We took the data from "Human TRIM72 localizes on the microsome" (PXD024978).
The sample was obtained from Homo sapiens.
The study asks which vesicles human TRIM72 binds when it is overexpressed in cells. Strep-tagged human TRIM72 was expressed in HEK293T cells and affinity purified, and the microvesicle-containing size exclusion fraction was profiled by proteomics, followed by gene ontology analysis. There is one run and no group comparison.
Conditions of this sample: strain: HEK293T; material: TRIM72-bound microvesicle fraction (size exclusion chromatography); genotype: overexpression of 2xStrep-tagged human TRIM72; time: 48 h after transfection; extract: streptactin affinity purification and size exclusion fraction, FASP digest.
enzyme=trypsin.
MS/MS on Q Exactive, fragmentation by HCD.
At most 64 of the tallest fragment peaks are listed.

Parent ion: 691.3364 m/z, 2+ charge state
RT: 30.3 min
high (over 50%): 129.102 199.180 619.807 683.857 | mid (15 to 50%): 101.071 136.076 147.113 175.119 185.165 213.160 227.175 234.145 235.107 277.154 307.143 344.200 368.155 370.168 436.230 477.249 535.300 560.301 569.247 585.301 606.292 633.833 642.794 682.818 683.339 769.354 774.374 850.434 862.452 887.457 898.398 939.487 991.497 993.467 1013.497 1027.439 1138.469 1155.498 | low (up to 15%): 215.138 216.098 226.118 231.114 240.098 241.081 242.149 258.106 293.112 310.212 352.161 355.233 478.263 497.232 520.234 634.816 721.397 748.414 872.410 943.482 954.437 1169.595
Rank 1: LIQEEYEGIC[+57.0215]K
ID confidence: 99%
Molecular formula: C60H96N14O21S; Calculated monoisotopic mass: 1380.6595 Da; Precursor error: -0.9 ppm; Bond coverage: 8 of 10; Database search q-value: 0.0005; Source protein: Phospholipid-transporting ATPase IH (ATP11A, P98196); Residues: 616-626; Protein's organism: Homo sapiens; Precursor neutral mass: 1380.658 Da
Fragment ions: {"101.071": "imm(Q)", "129.102": "y1-H2O", "136.076": "imm(Y)", "147.113": "y1", "199.180": "a2", "227.175": "b2", "307.143": "y2", "355.233": "b3", "477.249": "y4", "569.247": "y9-H2O^2+", "606.292": "y5", "682.818": "prec-NH3^2+", "769.354": "y6", "898.398": "y7", "1027.439": "y8", "1138.469": "y9-NH3", "1155.498": "y9"}